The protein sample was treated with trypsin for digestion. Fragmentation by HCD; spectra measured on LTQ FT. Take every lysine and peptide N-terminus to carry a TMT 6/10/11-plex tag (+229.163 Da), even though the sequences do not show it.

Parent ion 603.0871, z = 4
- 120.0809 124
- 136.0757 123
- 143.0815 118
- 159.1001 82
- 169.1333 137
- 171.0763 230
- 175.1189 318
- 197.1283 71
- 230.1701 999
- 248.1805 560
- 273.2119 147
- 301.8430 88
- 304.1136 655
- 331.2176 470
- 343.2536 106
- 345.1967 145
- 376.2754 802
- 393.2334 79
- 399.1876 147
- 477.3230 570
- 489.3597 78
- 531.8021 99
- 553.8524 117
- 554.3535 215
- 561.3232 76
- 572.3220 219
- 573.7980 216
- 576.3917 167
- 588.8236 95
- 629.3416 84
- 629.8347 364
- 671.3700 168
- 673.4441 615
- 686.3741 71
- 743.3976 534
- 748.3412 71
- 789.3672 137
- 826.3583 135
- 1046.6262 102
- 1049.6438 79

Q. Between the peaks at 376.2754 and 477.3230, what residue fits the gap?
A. The residue mass of threonine (T) is 101.0477, which matches the gap of 101.0476.

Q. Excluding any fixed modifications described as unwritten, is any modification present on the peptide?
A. Yep: deamidation on N9.

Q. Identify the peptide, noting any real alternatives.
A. TPLRPFSDN(deam)INHNPVTK
Estimated probability: 0.90
Alternative assignments: TPLRPFSDNIN(deam)HNPVTK (0.10)
Localization is not certain.

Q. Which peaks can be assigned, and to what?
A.
| m/z | ion |
|---|---|
| 120.0809 | immonium F |
| 169.1333 | internal PV-CO |
| 197.1283 | internal PV |
| 230.1701 | tag ion |
| 331.2176 | b1 |
| 376.2754 | y1 |
| 477.3230 | y2 |
| 572.3220 | b8++ |
| 576.3917 | y3 |
| 629.8347 | b9++ |
| 673.4441 | y4 |
| 686.3741 | b10++ |
| 743.3976 | b11++ |

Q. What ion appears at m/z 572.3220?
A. For m/z 572.3220, the assignment is b8++: the first 8 residues (TPLRPFSD), charge 2+.

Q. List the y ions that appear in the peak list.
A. y1, y2, y3 and y4.

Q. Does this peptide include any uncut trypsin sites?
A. Zero.